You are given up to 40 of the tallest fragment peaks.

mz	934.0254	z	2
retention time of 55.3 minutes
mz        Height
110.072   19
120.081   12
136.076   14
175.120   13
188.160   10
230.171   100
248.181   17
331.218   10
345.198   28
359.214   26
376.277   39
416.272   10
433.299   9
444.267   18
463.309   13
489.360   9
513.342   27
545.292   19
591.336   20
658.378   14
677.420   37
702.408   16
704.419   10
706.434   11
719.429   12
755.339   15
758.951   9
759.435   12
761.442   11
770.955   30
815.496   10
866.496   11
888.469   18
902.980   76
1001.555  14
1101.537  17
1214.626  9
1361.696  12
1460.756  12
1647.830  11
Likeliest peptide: (+229.16)-EWLTELFQQSK(+229.16)
Est. probability: 99%
Elemental formula: C81[13C]8H137N17[15N]2O24 | Calculated monoisotopic mass: 1866.0293 Da | Mass error: +3.7 ppm | From protein: Eukaryotic translation initiation factor 4 gamma 2 (EIF4G2, P78344) | Organism: Homo sapiens
What each peak is:
ion	m/z
immonium F	120.081
intact tag	230.171
a1	331.218
b1	359.214
y1	376.277
y2	463.309
b2	545.292
b3	658.378
y4	719.429
y5	866.496
b5	888.469
b6	1001.555

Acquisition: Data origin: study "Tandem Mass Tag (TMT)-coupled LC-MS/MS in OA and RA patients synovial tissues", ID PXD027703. Source species: Homo sapiens. Protease for the digest: trypsin. MS/MS on Q Exactive, fragmentation by HCD.